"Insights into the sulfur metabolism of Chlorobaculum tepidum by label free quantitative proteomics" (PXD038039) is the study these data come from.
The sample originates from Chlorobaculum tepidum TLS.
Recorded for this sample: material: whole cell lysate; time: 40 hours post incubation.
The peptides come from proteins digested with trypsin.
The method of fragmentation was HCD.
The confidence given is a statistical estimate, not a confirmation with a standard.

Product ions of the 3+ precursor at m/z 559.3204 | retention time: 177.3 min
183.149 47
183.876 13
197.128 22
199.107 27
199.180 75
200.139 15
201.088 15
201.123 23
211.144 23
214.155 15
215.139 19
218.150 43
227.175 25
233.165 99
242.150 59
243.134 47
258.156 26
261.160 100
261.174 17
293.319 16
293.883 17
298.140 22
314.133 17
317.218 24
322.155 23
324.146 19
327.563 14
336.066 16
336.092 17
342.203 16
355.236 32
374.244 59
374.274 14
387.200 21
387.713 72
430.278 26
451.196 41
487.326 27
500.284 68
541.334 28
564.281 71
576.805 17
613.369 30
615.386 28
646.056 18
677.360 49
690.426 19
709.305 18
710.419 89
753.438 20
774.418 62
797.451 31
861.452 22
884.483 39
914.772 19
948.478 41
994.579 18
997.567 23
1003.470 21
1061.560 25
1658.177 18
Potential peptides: {"FLIIQLSSPLLEM[Oxidation]R": "high, 99%"}
PTMs: oxidation on M13 | Calculated mass: 1674.9379 Da | Precursor mass error: +0.9 ppm | Matched intensity: 54% | Bonds covered: 11 of 13 | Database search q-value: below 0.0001 | Source protein: Small ribosomal subunit protein bS6 (rpsF, Q8KAM1) | Protein's organism: Chlorobaculum tepidum | Measured neutral mass: 1674.939 Da | Order not fixed by the main ion series: F1-L2, M13-R14
Fragment annotation: a2+ 233.165, y2-CH4SO+ 258.156, b2+ 261.160, y2+ 322.155, int IIQ 355.236, b3+ 374.244, y3-CH4SO+ 387.200, y6++ 387.713, y3+ 451.196, b4+ 487.326, y4-CH4SO+ 500.284, y4+ 564.281, y5-CH4SO+ 613.369, b5+ 615.386, y5+ 677.360, y6-CH4SO+ 710.419, y6+ 774.418, y7-CH4SO+ 797.451, y7+ 861.452, y8-CH4SO+ 884.483, y8+ 948.478, y9-CH4SO+ 997.567, y9+ 1061.560